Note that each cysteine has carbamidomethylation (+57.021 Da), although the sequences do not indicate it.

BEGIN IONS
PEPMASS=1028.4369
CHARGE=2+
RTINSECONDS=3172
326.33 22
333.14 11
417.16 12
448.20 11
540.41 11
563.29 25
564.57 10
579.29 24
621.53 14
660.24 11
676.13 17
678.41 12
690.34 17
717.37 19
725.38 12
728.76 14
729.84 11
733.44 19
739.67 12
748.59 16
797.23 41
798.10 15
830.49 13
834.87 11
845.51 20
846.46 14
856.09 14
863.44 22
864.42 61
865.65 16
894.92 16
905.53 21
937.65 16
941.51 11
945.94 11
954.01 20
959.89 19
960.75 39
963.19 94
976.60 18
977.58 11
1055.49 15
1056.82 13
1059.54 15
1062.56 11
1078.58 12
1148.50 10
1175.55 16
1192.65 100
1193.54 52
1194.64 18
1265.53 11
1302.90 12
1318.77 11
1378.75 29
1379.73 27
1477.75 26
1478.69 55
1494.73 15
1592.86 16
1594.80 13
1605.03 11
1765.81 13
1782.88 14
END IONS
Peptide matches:
* HHCQGKDLTDWVDGCDL [confident]
Chemical formula: C85H126N26O30S2 | Theoretical neutral mass: 2054.8575 Da | Share of listed intensity explained: 53% | Precursor neutral mass: 2054.859 Da | Stretches of unproven order: H2-Q4, G5-D7, T9-D10, G14-C15
Explained peaks:
417.16	b_3-H2O
563.29	b_4
579.29	y_5
660.24	y_6-H2O
678.41	y_6
797.23	b_13 2+
845.51	b_7-H2O
846.46	b_7-H2O isotope
863.44	b_7
864.42	y_7
905.53	b_15 2+
959.89	y_16 2+
963.19	b_16 2+
976.60	b_8
977.58	b_8 isotope
1059.54	b_9-H2O
1175.55	b_10-NH3 or y_10-H2O
1192.65	b_10
1193.54	y_10
1194.64	y_10 isotope
1378.75	b_11
1379.73	b_11 isotope
1477.75	b_12
1592.86	b_13

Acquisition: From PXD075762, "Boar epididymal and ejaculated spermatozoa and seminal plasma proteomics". Origin (species): Sus scrofa domesticus. Conditions of this sample: strain: Pietrain; material: epididymal spermatozoa; health: mature fertile; fraction: gel band 18; extract: SDS extraction, SDS-PAGE in-gel tryptic digest. Peptides were produced with trypsin as the protease. Spectra were acquired by CID fragmentation; the instrument was LTQ Orbitrap Velos. Low-resolution MS/MS; allow 0.5 m/z on fragment masses.